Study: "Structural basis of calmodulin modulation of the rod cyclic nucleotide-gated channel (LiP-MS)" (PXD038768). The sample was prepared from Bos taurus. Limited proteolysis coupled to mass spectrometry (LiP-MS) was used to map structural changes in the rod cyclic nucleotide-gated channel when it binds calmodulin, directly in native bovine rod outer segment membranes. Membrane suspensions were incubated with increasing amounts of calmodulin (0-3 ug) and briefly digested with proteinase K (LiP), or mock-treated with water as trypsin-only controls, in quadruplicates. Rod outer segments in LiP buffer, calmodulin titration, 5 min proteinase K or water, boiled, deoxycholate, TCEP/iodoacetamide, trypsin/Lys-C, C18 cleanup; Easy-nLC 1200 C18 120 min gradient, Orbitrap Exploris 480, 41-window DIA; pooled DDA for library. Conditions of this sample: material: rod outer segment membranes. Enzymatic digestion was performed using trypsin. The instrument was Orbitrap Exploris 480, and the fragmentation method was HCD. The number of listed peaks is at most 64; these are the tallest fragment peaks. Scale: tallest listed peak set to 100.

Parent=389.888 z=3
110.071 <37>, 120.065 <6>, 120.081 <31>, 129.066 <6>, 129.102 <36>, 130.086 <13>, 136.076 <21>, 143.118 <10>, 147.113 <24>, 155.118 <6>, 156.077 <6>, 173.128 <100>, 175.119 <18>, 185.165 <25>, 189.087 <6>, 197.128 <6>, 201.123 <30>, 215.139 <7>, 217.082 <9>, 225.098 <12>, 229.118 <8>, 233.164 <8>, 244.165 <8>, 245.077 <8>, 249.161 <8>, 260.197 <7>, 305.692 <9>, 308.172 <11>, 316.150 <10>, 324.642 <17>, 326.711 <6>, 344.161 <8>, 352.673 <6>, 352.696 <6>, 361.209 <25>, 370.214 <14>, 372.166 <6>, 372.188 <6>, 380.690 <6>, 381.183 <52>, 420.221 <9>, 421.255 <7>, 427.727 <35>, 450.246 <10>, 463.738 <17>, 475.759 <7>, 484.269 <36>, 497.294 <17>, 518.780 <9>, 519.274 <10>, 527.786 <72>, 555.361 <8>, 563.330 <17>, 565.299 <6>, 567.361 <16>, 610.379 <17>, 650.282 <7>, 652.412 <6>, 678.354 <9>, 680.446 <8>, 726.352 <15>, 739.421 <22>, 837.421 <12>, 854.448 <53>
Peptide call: LSLDELH[Carbamidomethyl]RK
Estimated probability: 0.75
Other candidates: other (0.25)
Neutral mass: 1166.642 Da
What each peak is:
110.071 <37> Imm-H, 120.065 <6> ?, 120.081 <31> ?, 129.066 <6> ?, 129.102 <36> y1-H2O, 130.086 <13> y1-NH3, 136.076 <21> ?, 143.118 <10> ?, 147.113 <24> y1, 155.118 <6> ?, 156.077 <6> ?, 173.128 <100> a2, 175.119 <18> ?, 185.165 <25> ?, 189.087 <6> ?, 197.128 <6> ?, 201.123 <30> b2, 215.139 <7> ?, 217.082 <9> DE-CO internal, 225.098 <12> ?, 229.118 <8> LD internal, 233.164 <8> ?, 244.165 <8> ?, 245.077 <8> DE internal, 249.161 <8> ?, 260.197 <7> ?, 305.692 <9> y4 2+, 308.172 <11> LH[Carbamidomethyl] internal, 316.150 <10> SLD internal, 324.642 <17> ?, 326.711 <6> ?, 344.161 <8> ?, 352.673 <6> ?, 352.696 <6> ?, 361.209 <25> y5-H2O 2+, 370.214 <14> y5 2+, 372.166 <6> ?, 372.188 <6> ?, 380.690 <6> ?, 381.183 <52> ?, 420.221 <9> ?, 421.255 <7> ?, 427.727 <35> y6 2+, 450.246 <10> ?, 463.738 <17> ?, 475.759 <7> y7-NH3 2+, 484.269 <36> y7 2+, 497.294 <17> y3, 518.780 <9> y8-H2O 2+, 519.274 <10> y8-NH3 2+, 527.786 <72> y8 2+, 555.361 <8> ?, 563.330 <17> ?, 565.299 <6> ?, 567.361 <16> ?, 610.379 <17> y4, 650.282 <7> ?, 652.412 <6> ?, 678.354 <9> ?, 680.446 <8> ?, 726.352 <15> ?, 739.421 <22> y5, 837.421 <12> y6-NH3, 854.448 <53> y6